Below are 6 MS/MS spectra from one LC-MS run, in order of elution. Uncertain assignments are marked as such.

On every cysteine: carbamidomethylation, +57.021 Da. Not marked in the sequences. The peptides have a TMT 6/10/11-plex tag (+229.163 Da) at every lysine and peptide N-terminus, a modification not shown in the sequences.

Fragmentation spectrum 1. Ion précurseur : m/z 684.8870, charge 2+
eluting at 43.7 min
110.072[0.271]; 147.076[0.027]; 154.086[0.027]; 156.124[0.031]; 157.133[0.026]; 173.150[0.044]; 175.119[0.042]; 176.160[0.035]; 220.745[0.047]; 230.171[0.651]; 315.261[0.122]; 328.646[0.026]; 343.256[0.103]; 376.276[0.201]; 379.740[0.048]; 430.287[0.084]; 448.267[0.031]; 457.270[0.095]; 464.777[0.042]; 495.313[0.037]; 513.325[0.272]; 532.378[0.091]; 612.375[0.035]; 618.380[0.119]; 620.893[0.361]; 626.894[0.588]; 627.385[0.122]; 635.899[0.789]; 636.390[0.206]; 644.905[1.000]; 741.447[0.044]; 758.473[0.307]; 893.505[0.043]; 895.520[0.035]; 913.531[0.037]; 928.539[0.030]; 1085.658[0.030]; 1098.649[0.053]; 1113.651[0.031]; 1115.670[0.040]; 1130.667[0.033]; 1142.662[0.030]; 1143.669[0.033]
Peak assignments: 230.171 -> intact tag | 315.261 -> a1+ | 343.256 -> b1+ | 376.276 -> y1+ | 379.740 -> y4++ | 430.287 -> b2+ | 448.267 -> b6-H3PO4++ | 464.777 -> y6-H3PO4++ | 513.325 -> b3-H3PO4+ | 532.378 -> y2+ | 635.899 -> parent-H3PO4++ | 741.447 -> y4-NH3+ | 758.473 -> y4+ | 895.520 -> b6-H3PO4+ | 928.539 -> y6-H3PO4+
Interpretation: IST(ph)PERK
Match confidence: confident, 99%
Explained intensity: 45%
Species: Mus musculus

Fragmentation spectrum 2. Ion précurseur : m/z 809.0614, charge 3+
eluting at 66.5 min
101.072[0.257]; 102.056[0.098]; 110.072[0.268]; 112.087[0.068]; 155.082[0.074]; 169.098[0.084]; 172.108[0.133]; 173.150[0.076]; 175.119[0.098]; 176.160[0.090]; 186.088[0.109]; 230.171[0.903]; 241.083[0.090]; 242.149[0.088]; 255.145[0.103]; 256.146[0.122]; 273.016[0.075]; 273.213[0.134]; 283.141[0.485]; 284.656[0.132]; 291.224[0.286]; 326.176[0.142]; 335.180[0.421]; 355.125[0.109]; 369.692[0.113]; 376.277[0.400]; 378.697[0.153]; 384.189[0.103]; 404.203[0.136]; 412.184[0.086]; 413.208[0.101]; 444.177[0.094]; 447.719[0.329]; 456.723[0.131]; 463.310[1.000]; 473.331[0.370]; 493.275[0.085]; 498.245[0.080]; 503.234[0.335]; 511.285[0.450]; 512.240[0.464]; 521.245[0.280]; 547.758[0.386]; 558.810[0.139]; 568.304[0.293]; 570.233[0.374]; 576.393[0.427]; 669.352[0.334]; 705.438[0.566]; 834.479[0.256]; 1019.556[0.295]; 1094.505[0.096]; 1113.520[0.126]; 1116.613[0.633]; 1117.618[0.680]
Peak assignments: 101.072 -> immonium Q | 102.056 -> immonium E | 110.072 -> immonium H | 155.082 -> internal-PG | 186.088 -> internal-GQ | 230.171 -> intact tag | 256.146 -> b3++ | 283.141 -> internal-PGQ | 284.656 -> b4++ | 326.176 -> b5-H2O++ | 335.180 -> b5++ | 369.692 -> b6-H2O++ | 376.277 -> y1+ | 378.697 -> b6++ | 412.184 -> internal-PGQE | 413.208 -> b7-H3PO4++ | 444.177 -> internal-GQEE | 456.723 -> b8-H3PO4++ | 463.310 -> y2+ | 493.275 -> b3-H2O+ | 511.285 -> b3+ | 521.245 -> b9-H3PO4++ | 558.810 -> y8++ | 568.304 -> b4+ | 570.233 -> b9++ | 576.393 -> y3+ | 669.352 -> b5+ | 705.438 -> y4+ | 834.479 -> y5+ | 1019.556 -> y7+ | 1116.613 -> y8+ | 1117.618 -> y8+ isotope
Interpretation: GSHGTSS(ph)SEAVPGQEELSK
Match confidence: tentative, 60%
Alternative assignments: GSHGTS(ph)SSEAVPGQEELSK (doubtful, 20%); GSHGTSSS(ph)EAVPGQEELSK (doubtful, 15%)
The site of the modification is ambiguous.
Species: Mus musculus

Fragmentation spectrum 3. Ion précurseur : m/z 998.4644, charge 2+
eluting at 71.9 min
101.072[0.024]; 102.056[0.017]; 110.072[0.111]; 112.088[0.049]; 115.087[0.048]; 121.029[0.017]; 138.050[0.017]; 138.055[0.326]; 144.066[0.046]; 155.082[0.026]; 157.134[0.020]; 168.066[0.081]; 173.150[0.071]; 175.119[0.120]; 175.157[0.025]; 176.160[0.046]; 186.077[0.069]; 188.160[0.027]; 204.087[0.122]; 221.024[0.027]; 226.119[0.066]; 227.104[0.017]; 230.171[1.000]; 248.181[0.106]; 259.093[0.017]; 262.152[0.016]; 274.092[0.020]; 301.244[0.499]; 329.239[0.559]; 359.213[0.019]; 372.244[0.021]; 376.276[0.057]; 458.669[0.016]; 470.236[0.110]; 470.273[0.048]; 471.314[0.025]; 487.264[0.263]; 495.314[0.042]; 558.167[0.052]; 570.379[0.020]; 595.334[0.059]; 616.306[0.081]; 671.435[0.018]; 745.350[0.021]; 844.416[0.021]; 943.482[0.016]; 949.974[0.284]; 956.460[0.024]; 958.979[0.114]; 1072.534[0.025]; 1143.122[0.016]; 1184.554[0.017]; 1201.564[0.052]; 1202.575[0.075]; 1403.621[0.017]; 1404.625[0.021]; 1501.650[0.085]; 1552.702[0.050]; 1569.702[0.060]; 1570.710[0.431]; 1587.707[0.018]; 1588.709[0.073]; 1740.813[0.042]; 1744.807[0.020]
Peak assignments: 101.072 -> immonium Q | 102.056 -> immonium E | 112.088 -> immonium R-NH3 | 175.119 -> y1+ | 230.171 -> intact tag | 262.152 -> y2+ | 301.244 -> a1+ | 329.239 -> b1+ | 470.236 -> y4-NH3+ | 487.264 -> y4+ | 495.314 -> b3-H3PO4+ | 616.306 -> y5+ | 745.350 -> y6+ | 844.416 -> y7+ | 943.482 -> y8+ | 1072.534 -> y9+ | 1184.554 -> y10-NH3+ | 1201.564 -> y10+ | 1202.575 -> y10+ isotope | 1403.621 -> y12+ | 1404.625 -> y12+ isotope | 1569.702 -> y14-H3PO4+ | 1588.709 -> b12-H2O+
Interpretation: VPS(ph)SDEEVVEEPQSR
Match confidence: fairly confident, 95%
Explained intensity: 54%
Species: Mus musculus

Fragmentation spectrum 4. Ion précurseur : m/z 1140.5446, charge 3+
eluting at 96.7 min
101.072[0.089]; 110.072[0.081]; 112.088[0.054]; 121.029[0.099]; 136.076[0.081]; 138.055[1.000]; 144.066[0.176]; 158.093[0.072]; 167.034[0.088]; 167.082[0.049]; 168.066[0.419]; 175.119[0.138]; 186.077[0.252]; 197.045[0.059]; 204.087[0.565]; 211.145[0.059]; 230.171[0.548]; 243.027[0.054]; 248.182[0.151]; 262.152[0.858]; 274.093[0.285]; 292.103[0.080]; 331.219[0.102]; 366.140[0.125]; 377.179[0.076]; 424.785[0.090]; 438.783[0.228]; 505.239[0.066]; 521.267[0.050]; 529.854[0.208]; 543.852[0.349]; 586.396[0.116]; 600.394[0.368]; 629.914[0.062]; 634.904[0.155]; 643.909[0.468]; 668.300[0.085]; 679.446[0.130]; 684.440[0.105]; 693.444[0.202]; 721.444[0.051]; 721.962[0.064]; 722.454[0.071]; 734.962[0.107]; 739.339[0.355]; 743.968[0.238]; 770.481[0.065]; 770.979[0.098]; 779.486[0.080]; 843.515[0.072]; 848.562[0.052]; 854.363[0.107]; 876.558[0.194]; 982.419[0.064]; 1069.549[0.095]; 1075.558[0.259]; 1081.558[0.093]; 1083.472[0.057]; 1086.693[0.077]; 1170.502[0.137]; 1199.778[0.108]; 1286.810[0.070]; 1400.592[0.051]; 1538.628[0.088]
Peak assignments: 101.072 -> immonium Q | 112.088 -> immonium R-NH3 | 136.076 -> immonium Y | 158.093 -> y1-NH3+ | 175.119 -> y1+ | 211.145 -> internal-PL | 230.171 -> intact tag | 262.152 -> y2+ | 331.219 -> b1+ | 377.179 -> y3+ | 438.783 -> b4++ | 505.239 -> y4+ | 543.852 -> b6++ | 600.394 -> b7++ | 634.904 -> b8-H2O++ | 643.909 -> b8++ | 668.300 -> y5+ | 684.440 -> b9-H2O++ | 693.444 -> b9++ | 734.962 -> b10-H2O++ | 739.339 -> y6+ | 743.968 -> b10++ | 770.481 -> b11-H2O++ | 770.979 -> b11-NH3++ | 779.486 -> b11++ | 843.515 -> b12++ | 848.562 -> a4+ | 854.363 -> y7+ | 876.558 -> b4+ | 982.419 -> y8+ | 1083.472 -> y9+ | 1086.693 -> b6+ | 1170.502 -> y10+ | 1199.778 -> b7+ | 1286.810 -> b8+ | 1400.592 -> y12+
Interpretation: TTSKPLISVTAQS(ph)S(ph)TESTQDAYQDSR
Match confidence: leaning, 80%
Alternative assignments: TTSKPLISVTAQSS(ph)T(ph)ESTQDAYQDSR (doubtful, 5%); something else (doubtful, 15%)
The site of the modification is ambiguous.
Species: Mus musculus

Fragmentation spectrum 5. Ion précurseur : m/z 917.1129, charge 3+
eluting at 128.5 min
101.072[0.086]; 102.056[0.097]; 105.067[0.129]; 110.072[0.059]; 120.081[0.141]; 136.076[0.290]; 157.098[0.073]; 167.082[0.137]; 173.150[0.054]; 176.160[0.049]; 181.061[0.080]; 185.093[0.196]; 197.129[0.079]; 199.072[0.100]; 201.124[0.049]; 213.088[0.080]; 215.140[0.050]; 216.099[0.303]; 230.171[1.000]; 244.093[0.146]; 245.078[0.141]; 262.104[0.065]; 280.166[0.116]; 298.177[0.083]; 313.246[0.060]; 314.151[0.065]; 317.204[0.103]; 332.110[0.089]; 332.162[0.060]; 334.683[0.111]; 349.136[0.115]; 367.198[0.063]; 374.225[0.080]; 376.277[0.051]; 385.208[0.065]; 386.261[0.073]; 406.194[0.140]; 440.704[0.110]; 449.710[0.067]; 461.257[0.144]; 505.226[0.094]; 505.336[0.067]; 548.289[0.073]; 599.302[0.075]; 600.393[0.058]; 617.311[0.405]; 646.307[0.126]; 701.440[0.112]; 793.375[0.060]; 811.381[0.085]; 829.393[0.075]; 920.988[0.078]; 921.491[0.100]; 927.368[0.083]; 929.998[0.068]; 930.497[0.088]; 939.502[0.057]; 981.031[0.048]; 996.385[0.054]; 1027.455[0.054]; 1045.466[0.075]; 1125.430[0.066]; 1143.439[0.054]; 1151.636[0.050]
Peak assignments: 101.072 -> immonium Q | 102.056 -> immonium E | 120.081 -> immonium F | 230.171 -> intact tag | 244.093 -> y2-H2O+ | 245.078 -> y2-NH3+ | 262.104 -> y2+ | 280.166 -> internal-PSI-H2O | 298.177 -> internal-PSI | 314.151 -> internal-FPS-H2O | 317.204 -> b1+ | 332.110 -> y3-NH3+ | 332.162 -> internal-FPS | 349.136 -> y3+ | 374.225 -> b2+ | 385.208 -> internal-PSIS | 461.257 -> b3+ | 548.289 -> b4+ | 600.393 -> internal-ELK | 617.311 -> b5-H3PO4+ | 646.307 -> y6+ | 701.440 -> internal-TELK | 793.375 -> y7+ | 829.393 -> b7-H3PO4+ | 927.368 -> b7+ | 929.998 -> b14-H3PO4++ | 930.497 -> b14-H3PO4++ isotope | 996.385 -> b8-H2O+ | 1045.466 -> b9-H3PO4+ | 1125.430 -> b9-H2O+ | 1143.439 -> b9+
Interpretation: SGSSS(ph)PDSEITELKFPSISQD
Match confidence: confident, 98%
Explained intensity: 56%
Species: Mus musculus

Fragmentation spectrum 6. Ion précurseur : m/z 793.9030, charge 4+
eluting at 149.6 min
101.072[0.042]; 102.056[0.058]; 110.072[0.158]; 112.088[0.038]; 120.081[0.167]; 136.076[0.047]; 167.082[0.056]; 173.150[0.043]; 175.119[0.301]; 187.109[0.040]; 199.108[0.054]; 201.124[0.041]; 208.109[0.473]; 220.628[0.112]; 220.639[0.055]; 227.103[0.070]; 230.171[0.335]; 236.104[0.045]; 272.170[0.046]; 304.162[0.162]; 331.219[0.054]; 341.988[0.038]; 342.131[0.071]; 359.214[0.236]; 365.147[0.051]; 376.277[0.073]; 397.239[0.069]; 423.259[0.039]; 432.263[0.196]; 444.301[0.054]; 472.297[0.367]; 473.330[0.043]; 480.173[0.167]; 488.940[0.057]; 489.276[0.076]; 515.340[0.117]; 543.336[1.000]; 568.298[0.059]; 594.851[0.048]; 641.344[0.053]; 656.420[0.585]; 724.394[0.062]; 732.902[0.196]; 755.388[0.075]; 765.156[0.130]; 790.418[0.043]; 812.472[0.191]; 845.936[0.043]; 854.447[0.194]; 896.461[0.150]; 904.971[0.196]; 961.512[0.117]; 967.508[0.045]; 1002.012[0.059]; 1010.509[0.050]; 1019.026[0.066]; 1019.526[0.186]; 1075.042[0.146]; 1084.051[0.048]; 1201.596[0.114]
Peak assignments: 101.072 -> immonium Q | 102.056 -> immonium E | 112.088 -> immonium R-NH3 | 120.081 -> immonium F | 175.119 -> y1+ | 199.108 -> internal-PE-CO | 201.124 -> internal-LS | 227.103 -> internal-PE | 230.171 -> intact tag | 304.162 -> y2+ | 331.219 -> a1+ | 342.131 -> internal-PED | 359.214 -> b1+ | 444.301 -> a2+ | 472.297 -> b2+ | 488.940 -> y9+++ | 489.276 -> y9+++ isotope | 515.340 -> a3+ | 543.336 -> b3+ | 594.851 -> y7++ | 641.344 -> y13+++ | 656.420 -> b4+ | 724.394 -> y9-NH3++ | 732.902 -> y9++ | 790.418 -> y10++ | 812.472 -> b6-H3PO4+ | 845.936 -> y11-NH3++ | 854.447 -> y11++ | 896.461 -> y12-NH3++ | 904.971 -> y12++ | 961.512 -> y13++ | 1010.509 -> y14-NH3++ | 1019.026 -> y14++ | 1075.042 -> y15-NH3++
Interpretation: ELALSS(ph)PEDLTQDFEELKREER
Match confidence: fairly confident, 85%
Alternative assignments: ELALS(ph)SPEDLTQDFEELKREER (doubtful, 10%)
The site of the modification is ambiguous.
Explained intensity: 69%
Species: Mus musculus

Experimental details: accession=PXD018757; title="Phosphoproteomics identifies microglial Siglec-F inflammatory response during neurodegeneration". The sample material stems from Mus musculus. Urea lysis, trypsin digestion, TMT 6/10-plex labelling, pTyr IP plus IMAC, pSer/pThr motif IP, high-pH fractionation, Fe-NTA; nanoLC-MS/MS on Q Exactive Plus/HF-X Orbitrap, HCD. Recorded for this sample: method: TMT labelled, phosphopeptide enrichment, LC-MS/MS. Digestion protease: trypsin. The method of fragmentation was HCD.